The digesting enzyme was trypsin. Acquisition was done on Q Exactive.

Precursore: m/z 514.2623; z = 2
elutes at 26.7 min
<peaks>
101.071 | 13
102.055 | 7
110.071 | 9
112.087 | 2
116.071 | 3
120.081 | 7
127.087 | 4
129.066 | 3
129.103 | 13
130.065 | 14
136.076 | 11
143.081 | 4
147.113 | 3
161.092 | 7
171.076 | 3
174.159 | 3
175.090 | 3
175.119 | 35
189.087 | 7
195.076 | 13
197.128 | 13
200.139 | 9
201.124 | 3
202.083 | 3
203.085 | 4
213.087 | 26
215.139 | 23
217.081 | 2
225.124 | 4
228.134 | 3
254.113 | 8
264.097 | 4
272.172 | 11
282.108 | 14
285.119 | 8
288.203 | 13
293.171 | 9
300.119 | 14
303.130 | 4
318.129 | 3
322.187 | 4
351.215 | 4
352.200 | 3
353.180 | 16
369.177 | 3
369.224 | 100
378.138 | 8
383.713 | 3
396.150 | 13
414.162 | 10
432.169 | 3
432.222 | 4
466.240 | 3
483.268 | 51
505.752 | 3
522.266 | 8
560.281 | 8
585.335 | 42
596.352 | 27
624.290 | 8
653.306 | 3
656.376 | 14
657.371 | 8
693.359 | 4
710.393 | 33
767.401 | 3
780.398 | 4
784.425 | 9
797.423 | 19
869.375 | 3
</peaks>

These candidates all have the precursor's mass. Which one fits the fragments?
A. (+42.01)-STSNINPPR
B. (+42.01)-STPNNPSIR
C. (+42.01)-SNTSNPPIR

A ((+42.01)-STSNINPPR).

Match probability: 0.99
Labelled peaks:
- a1, 102.055
- imm R-NH3, 112.087
- int(TS-CO), 161.092
- int(TS-H2O), 171.076
- y1, 175.119
- int(TS), 189.087
- int(NI-CO), 200.139
- int(SN), 202.083
- b2-H2O, 213.087
- int(NI), 228.134
- y2, 272.172
- int(TSN-H2O), 285.119
- b3-H2O, 300.119
- int(TSN), 303.130
- b3, 318.129
- y3-H2O, 351.215
- y3-NH3, 352.200
- y3, 369.224
- b4-H2O, 414.162
- b4, 432.169
- y4-NH3, 466.240
- y4, 483.268
- prec-NH3++, 505.752
- y5, 596.352
- y6, 710.393
- y7-NH3, 780.398
- y7, 797.423